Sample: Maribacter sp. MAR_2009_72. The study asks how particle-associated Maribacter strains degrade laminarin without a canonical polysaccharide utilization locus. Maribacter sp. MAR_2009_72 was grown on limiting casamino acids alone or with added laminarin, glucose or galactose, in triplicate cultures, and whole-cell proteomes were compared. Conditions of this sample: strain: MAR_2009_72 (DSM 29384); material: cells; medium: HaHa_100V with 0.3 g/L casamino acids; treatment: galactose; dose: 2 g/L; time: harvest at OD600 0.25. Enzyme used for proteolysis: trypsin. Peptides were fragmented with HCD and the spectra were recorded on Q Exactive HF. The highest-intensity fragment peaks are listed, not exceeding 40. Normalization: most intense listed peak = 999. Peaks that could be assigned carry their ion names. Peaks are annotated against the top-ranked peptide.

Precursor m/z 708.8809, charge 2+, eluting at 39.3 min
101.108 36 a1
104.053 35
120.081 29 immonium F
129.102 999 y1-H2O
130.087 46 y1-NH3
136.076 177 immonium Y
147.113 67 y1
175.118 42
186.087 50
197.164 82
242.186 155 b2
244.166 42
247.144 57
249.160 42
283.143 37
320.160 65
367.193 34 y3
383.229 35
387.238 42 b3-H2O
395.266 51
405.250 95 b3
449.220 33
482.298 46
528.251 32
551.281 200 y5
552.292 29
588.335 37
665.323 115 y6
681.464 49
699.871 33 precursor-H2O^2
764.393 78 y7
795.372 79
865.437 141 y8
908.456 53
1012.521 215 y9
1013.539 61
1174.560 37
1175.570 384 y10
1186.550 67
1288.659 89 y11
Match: KIYFTVNPSGYK
How sure: 99%
Modified residues: none | Intensity explained: 73% | Bonds covered: 9 of 11 | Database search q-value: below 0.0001 | Precursor neutral mass: 1415.747 Da